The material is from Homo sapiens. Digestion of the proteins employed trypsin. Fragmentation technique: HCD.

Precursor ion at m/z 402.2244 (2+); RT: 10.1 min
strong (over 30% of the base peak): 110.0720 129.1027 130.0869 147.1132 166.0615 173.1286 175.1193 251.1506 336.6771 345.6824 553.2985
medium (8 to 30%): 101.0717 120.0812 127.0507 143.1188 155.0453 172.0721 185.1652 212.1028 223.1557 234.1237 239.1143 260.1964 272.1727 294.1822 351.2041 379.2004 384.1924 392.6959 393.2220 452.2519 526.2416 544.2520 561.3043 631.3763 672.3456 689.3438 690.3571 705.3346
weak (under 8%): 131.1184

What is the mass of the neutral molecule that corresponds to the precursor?
Take the m/z, subtract 1.00728, multiply what remains by 2, and you get 802.434 Da.

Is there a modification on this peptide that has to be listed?
No reportable modification.

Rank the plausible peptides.
IHTTGFK
Estimated probability: 0.99
Other possibilities: none

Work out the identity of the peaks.
imm. H 110.07, imm. F 120.08, y1-H2O 129.10, y1-NH3 130.09, y1 147.11, a2 223.16, int. HT 239.11, b2 251.15, y2 294.18, y6-H2O 2+ 336.68, y6 2+ 345.68, y3 351.20, p-H2O 2+ 393.22, y4 452.25, y5 553.30, y6-H2O 672.35, y6 690.36

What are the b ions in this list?
b2.

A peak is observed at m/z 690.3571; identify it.
m/z 690.3571 is assigned as y6, that is, the last 6 residues (HTTGFK), charge 1+.

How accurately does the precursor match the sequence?
m/z (calc) = 402.2241; error = +0.6 ppm.